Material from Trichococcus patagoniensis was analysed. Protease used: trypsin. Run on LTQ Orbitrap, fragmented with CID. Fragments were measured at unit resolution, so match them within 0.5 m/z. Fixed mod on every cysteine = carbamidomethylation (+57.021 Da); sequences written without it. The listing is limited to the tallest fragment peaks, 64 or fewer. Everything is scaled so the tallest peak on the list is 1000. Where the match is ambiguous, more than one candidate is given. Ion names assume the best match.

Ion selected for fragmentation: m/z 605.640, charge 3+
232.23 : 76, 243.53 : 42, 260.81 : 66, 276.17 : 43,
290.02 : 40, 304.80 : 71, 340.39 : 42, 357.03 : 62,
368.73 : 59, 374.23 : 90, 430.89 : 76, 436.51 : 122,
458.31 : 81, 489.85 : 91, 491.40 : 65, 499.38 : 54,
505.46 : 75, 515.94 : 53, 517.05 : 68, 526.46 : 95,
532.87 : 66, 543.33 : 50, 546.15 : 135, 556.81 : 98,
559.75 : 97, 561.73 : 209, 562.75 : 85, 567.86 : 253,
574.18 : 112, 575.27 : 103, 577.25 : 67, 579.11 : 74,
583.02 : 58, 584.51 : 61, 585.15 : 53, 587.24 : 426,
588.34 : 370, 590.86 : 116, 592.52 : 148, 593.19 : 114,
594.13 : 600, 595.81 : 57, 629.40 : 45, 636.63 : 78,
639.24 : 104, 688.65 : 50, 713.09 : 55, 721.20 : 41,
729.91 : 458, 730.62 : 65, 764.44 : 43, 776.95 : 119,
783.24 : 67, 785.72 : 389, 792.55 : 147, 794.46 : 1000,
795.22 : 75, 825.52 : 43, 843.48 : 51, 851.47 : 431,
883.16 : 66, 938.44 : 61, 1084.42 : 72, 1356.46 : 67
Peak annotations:
794.46	y14^2
729.91	y13^2
851.47	y15^2
792.55	b14^2
458.31	y8^2
232.23	y2
357.03	b3
629.40	y11^2
Interpretation: INENSNDILDAIRDGR (fairly high)
Modifications: none | Monoisotopic mass: 1813.8919 Da | Protein: carbamoyl-phosphate synthase (glutamine-hydrolyzing) (C8U37_1349, A0A2T5I7R2) | Residues: 205-220 | Measured neutral mass: 1813.898 Da | Order not shown by the fragments: N4-S5, N6-I8, L9-D14, G15-R16